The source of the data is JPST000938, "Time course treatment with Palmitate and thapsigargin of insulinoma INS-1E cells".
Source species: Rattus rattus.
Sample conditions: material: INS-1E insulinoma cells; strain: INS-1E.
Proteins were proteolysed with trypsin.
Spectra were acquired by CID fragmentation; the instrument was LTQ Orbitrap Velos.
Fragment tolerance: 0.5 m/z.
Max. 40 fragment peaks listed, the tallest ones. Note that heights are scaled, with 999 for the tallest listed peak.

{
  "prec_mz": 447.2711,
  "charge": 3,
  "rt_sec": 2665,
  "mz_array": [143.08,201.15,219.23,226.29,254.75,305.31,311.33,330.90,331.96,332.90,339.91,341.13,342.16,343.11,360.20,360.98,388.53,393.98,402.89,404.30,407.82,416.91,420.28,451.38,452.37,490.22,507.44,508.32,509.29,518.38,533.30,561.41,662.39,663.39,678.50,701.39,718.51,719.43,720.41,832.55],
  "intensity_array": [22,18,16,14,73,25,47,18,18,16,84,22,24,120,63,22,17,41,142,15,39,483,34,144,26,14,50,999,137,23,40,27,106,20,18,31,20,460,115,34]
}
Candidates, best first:
1. (+304.21)-DLEGIGK(+304.21), probability 99%
Theoretical neutral mass: 1338.7968 Da
Precursor error: -4.0 ppm
Share of listed intensity explained: 81%
Bond coverage: 6 of 6
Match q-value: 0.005
Precursor neutral mass: 1338.791 Da
Matched peaks:
254.75,y(2)^2
311.33,y(3)^2
339.91,y(4)^2
360.20,b(4)^2
407.82,b(5)-18^2
416.91,b(5)^2
420.28,b(1)
451.38,y(1)
452.37,y(1) M+1
508.32,y(2)
509.29,y(2) M+1
533.30,b(2)
662.39,b(3)
663.39,b(3) M+1
678.50,y(4)
701.39,b(4)-18
719.43,b(4)
720.41,b(4) M+1
832.55,b(5)